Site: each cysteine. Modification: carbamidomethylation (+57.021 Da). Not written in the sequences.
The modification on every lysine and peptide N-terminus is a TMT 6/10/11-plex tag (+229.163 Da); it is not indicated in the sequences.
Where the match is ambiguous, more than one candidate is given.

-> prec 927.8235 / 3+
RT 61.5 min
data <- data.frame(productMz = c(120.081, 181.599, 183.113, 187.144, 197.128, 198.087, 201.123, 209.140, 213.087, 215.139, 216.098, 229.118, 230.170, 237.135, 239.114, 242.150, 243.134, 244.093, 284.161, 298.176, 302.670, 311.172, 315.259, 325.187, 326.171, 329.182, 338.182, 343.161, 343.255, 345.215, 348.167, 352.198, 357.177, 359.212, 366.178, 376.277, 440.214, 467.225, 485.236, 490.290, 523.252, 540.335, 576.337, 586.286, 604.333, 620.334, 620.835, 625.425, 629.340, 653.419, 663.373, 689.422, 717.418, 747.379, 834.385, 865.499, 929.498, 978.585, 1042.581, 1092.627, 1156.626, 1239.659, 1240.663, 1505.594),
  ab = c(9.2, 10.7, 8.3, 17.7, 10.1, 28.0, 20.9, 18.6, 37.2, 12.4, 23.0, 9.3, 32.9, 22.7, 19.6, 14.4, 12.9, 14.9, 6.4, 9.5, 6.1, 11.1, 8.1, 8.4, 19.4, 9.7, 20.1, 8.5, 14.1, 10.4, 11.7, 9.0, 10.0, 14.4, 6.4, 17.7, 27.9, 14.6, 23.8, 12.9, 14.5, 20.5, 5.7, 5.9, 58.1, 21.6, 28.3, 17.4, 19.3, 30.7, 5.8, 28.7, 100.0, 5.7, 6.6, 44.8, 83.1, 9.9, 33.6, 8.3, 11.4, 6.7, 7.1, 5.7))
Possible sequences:
- LM[+15.9949]NLPDINTLEVAGDIQLTHVET (confidence 90%)
Molecular formula: C118[13C]4H202N29[15N]O41S | Error: +0.6 ppm | Matched intensity: 61% | Bonds covered: 9 of 22 | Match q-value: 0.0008 | Measured neutral mass: 2780.449 Da
What each peak is: {"230.170": "intact tag", "244.093": "AGD internal", "311.172": "INT-18 internal", "315.259": "a1", "325.187": "NLP internal", "326.171": "LPD internal", "329.182": "INT internal", "338.182": "THV internal", "343.161": "DIN internal", "343.255": "b1", "348.167": "HVE-18 internal", "352.198": "LTH internal", "357.177": "DIQ internal", "366.178": "HVE internal", "440.214": "NLPD internal", "467.225": "y4-18", "485.236": "y4", "490.290": "b2", "540.335": "b3-64", "576.337": "a3", "586.286": "y5", "604.333": "b3", "653.419": "b4-64", "689.422": "a4", "717.418": "b4", "865.499": "b6-64", "929.498": "b6", "978.585": "b7-64", "1042.581": "b7", "1092.627": "b8-64", "1156.626": "b8", "1239.659": "b9-18", "1240.663": "b9-18 13C"}

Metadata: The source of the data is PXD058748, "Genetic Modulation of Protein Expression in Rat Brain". The specimen is from Rattus norvegicus. Peptides were produced with trypsin as the protease. Fragmentation: HCD; instrument: Orbitrap Fusion.